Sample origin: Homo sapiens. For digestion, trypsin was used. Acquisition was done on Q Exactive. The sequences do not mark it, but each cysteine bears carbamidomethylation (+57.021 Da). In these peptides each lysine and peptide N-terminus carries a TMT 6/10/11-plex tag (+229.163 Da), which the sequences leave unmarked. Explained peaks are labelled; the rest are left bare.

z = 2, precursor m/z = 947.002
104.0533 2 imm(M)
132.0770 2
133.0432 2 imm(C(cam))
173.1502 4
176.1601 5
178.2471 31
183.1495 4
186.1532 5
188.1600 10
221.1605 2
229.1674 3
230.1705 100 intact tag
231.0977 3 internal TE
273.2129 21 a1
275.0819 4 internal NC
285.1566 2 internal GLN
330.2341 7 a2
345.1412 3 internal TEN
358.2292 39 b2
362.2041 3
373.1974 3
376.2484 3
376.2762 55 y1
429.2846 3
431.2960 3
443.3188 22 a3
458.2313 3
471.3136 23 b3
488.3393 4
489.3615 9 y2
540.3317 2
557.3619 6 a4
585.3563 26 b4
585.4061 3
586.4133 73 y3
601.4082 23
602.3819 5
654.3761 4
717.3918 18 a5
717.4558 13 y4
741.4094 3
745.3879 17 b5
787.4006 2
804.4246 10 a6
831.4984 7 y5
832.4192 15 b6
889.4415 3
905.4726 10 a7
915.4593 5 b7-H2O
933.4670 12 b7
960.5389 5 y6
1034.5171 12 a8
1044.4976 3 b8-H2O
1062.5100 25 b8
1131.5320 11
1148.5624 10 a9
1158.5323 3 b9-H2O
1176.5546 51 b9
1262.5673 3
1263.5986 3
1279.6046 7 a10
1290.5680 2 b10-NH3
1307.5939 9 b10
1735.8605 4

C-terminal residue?
Lysine, i.e. K.

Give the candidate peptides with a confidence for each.
AGLNCSTENMPIK (very strong)